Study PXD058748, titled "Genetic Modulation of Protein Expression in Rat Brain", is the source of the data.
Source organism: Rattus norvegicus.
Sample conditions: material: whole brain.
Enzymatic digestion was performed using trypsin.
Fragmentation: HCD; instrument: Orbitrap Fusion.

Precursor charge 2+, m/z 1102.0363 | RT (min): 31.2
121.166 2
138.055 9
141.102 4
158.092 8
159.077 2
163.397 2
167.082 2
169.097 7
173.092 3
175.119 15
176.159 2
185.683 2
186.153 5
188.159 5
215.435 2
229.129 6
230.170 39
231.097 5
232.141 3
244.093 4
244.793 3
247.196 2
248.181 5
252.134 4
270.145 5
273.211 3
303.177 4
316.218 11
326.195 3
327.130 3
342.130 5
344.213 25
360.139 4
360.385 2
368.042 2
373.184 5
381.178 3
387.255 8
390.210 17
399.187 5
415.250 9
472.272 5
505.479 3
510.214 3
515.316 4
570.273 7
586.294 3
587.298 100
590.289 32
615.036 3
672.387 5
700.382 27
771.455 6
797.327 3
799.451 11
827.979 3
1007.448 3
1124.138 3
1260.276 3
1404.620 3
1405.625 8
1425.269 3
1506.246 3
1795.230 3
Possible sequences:
  [TMT6plex]-NAGDLVPATEETADAESGAR: near certain
Modifications: a TMT 6/10/11-plex tag on the N-terminus; Formula: C87[13C]4H148N25[15N]O37; Precursor error: -1.0 ppm; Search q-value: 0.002; Protein match: CDKN2A-interacting protein (Cdkn2aip, Q5U2X0); Location: 42-61; Protein's organism: Rattus norvegicus; Precursor neutral mass: 2202.058 Da; Residues whose order the peaks leave open: P7-D14, A15-E16, G18-A19
Peak labels: y(1) (175.119); y(3) (303.177); y(4) (390.210); y(6) (590.289); y(14) (1404.620); b(1) (344.213); b(2) (415.250); b(3) (472.272); b(4) (587.298); b(5) (700.382); b(6) (799.451); y(1)-NH3 (158.092); y(2)-NH3 (229.129); y(4)-NH3 (373.184); b(4)-NH3 (570.273); a(1) (316.218); a(2) (387.255); a(5) (672.387); a(6) (771.455); internal PA-CO (141.102); internal PA (169.097); internal AT (173.092); internal TE (231.097); internal AGD (244.093); internal PAT-H2O (252.134); internal PAT (270.145); internal TEE-H2O (342.130); internal TEE (360.139); internal PATE (399.187); whole tag (230.170)